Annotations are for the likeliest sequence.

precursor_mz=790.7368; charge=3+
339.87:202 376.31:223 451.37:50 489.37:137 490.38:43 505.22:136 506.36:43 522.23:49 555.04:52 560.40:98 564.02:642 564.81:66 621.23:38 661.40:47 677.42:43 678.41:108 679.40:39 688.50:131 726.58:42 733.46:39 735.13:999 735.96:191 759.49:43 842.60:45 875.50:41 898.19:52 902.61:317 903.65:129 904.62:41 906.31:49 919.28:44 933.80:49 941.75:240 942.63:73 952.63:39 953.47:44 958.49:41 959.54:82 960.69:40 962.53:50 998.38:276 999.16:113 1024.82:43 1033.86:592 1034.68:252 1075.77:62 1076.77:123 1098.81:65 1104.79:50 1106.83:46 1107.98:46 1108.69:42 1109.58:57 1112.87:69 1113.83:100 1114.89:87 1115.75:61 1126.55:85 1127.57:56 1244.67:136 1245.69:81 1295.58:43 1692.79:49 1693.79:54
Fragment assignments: [(522.23, "y3"), (678.41, "y4"), (339.87, "y4^2+"), (1126.55, "y8"), (564.02, "y8^2+"), (621.23, "y9^2+"), (735.13, "y12^2+"), (941.75, "y16^2+"), (998.38, "y17^2+"), (376.31, "b1"), (489.37, "b2"), (560.40, "b3"), (688.50, "b4"), (902.61, "b6"), (959.54, "b7"), (1244.67, "b10"), (1692.79, "b14"), (1033.86, "b16^2+"), (1098.81, "b17^2+"), (505.22, "y3-17"), (661.40, "y4-17"), (875.50, "y6-17"), (962.53, "y7-17"), (1109.58, "y8-17"), (1295.58, "y10-17"), (759.49, "a5"), (490.38, "b2 isotope"), (506.36, "y3-17 isotope"), (679.40, "y4 isotope"), (903.65, "b6 isotope"), (960.69, "b7 isotope"), (1127.57, "y8 isotope"), (1245.69, "b10 isotope"), (1693.79, "b14 isotope")]
ID: (itraq8)-ALAQVDGVADFSVDRW(diox)ER (85%)
Modifications: an iTRAQ 8-plex tag on the N-terminus and dioxidation on W16
Theoretical neutral mass: 2369.1918 Da
Precursor error: -1.4 ppm
Explained intensity: 72%
Measured neutral mass: 2369.189 Da
Order not fixed by the main ion series: V5-D6, V8-A9, F11-D14

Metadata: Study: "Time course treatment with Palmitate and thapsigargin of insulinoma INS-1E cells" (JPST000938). Organism of origin: Rattus rattus. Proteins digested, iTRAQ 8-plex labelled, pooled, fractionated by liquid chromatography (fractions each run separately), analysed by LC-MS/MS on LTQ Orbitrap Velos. Experimental condition: material: INS-1E insulinoma cells; strain: INS-1E. Protease: trypsin. Mass spectrometer LTQ Orbitrap Velos, fragmentation CID. The fragment scans are low resolution (about ±0.5 m/z).